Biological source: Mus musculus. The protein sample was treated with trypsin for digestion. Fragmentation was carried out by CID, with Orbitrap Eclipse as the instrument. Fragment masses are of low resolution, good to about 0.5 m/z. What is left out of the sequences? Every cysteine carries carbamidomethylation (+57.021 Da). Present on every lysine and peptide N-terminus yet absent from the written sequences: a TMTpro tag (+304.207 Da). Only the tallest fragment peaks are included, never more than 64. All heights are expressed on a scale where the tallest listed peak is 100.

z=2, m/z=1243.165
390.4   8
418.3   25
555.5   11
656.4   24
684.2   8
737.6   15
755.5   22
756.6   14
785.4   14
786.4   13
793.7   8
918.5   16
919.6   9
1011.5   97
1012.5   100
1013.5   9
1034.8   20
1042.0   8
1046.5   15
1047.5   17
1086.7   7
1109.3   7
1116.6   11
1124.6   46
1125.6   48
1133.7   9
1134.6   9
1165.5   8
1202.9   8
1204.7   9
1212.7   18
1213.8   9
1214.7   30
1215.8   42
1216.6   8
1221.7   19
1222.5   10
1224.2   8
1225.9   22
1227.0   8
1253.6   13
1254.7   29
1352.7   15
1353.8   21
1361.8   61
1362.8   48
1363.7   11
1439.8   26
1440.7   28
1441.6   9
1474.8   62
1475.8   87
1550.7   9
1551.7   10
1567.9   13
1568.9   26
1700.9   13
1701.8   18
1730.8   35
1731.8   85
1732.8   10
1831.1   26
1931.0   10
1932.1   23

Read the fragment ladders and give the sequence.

Given a precursor m/z of 1243.165 and a charge of 2+, the neutral mass equals 2484.315 Da.

From the C-terminus, the y series, with water plus one proton (19.018) as its origin:
y(n) 684.2: +665.2 = a gap that this step does not resolve
y(n) 785.4: +101.2 = T
y(n) 1011.5: +226.1 = maybe E + P, or L/I + L/I; order not shown
y(n) 1124.6: +113.1 = L/I
y(n) 1253.6: +129.0 = E
y(n) 1352.7: +99.1 = V
y(n) 1439.8: +87.1 = S
y(n) 1567.9: +128.1 = Q
y(n) 1730.8: +162.9 = Y
y(n) 1931.0: +200.2 = maybe A + E, or L/I + S, or T + V; order not shown
Step from the last y ion to MH+: 554.3 = maybe H + L/I, or S + Y, after taking off the terminal +304.21; order not shown

Reading the b ions from the N-terminus, with a proton (1.007) as the start:
b1 418.3: +417.3 = L/I with the terminal +304.21
b2 555.5: +137.2 = H
b3 656.4: +100.9 = T
b4 755.5: +99.1 = V
b5 918.5: +163.0 = Y
b6 1046.5: +128.0 = Q
b7 1133.7: +87.2 = S
b9 1361.8: +228.1 = maybe D + L/I, or E + V, or M + P, or N + N; order not shown
b10 1474.8: +113.0 = L/I
b12 1700.9: +226.1 = maybe E + P, or L/I + L/I; order not shown

These steps get as far as LHTVYQSVEL<226.1>T<665.2>, leaving the gaps open. L stands for leucine or isoleucine, which have the same mass.

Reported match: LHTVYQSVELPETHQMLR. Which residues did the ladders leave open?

226.1: PE, 226.095 by calculation
665.2: HQMLR, 665.343 by calculation
Its calculated mass is 2484.312 Da, and the precursor gives 2484.315.

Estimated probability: 99%
Peak identities: [(684.2, "y5"), (785.4, "y6"), (1011.5, "y8"), (1124.6, "y9"), (1253.6, "y10"), (1352.7, "y11"), (1439.8, "y12"), (1567.9, "y13"), (1730.8, "y14"), (1931.0, "y16"), (418.3, "b1"), (555.5, "b2"), (656.4, "b3"), (755.5, "b4"), (918.5, "b5"), (1046.5, "b6"), (1133.7, "b7"), (1361.8, "b9"), (1474.8, "b10"), (1700.9, "b12"), (1550.7, "y13-NH3"), (737.6, "b4-H2O"), (1116.6, "b7-NH3"), (1214.7, "b8-H2O"), (1215.8, "b8-NH3"), (390.4, "a1"), (1204.7, "a8"), (756.6, "b4 iso1"), (919.6, "b5 iso1"), (1216.6, "b8-NH3 iso1"), (1362.8, "b9 iso1"), (1440.7, "y12 iso1"), (1551.7, "y13-NH3 iso1")]